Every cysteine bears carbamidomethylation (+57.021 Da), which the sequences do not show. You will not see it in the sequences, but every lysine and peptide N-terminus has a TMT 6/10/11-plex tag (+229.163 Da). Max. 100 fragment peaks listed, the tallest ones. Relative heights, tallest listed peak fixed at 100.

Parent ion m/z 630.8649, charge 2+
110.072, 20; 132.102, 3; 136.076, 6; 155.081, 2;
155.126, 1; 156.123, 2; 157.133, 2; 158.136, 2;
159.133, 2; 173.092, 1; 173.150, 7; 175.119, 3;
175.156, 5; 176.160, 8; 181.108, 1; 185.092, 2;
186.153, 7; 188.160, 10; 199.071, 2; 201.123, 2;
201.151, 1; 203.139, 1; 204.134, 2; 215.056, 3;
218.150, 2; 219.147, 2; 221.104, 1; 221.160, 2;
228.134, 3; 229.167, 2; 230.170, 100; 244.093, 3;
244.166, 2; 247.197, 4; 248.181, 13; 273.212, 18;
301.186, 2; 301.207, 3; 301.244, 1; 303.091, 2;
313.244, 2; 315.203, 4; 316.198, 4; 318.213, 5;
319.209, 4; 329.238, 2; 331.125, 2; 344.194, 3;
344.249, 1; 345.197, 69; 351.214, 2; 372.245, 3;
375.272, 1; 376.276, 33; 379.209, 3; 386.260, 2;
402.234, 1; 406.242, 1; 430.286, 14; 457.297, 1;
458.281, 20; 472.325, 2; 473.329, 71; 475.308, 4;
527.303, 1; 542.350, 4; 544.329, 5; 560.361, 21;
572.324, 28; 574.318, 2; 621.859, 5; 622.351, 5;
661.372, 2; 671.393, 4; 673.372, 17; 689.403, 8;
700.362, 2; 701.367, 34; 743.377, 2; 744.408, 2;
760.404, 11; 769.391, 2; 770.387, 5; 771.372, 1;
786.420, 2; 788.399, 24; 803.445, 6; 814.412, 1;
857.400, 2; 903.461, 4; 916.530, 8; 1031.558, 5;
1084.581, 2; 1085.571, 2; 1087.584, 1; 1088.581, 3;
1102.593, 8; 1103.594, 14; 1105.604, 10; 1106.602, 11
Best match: DLNESPK (0.99)
Elemental formula: C49[13C]8H95N11[15N]2O18 | Matched intensity: 65% | Cleavages seen: 6 of 6 | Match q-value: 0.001 | From protein: Uncharacterized protein (PF3D7_1445700, Q8IL16) | Location: 32-38 | Species: Plasmodium falciparum | Order taken from the database: none
Ions assigned:
- internal-SP, 185.092
- internal-LN, 228.134
- whole tag, 230.170
- internal-NE, 244.093
- internal-NES, 331.125
- b1, 345.197
- y1, 376.276
- a2, 430.286
- b2, 458.281
- y2, 473.329
- y3-H2O, 542.350
- a3, 544.329
- y3, 560.361
- b3, 572.324
- parent-H2O(2+), 621.859
- parent-NH3(2+), 622.351
- y4-H2O, 671.393
- a4, 673.372
- y4, 689.403
- b4, 701.367
- a5, 760.404
- b5-H2O, 770.387
- b5-NH3, 771.372
- y5-NH3, 786.420
- b5, 788.399
- y5, 803.445
- y6, 916.530

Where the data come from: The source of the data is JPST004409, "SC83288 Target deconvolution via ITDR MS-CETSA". The biological material was derived from Plasmodium falciparum. Conditions of this sample: run type: fraction series; material: live cells; treatment: SC83288 dose series and vehicle (DMSO); thermal challenge temperature: 37 °C; TMT channels: 10-point SC83288 concentration range and DMSO; fraction: 8. Proteins were proteolysed with trypsin. Fragmentation by HCD; spectra measured on Q Exactive.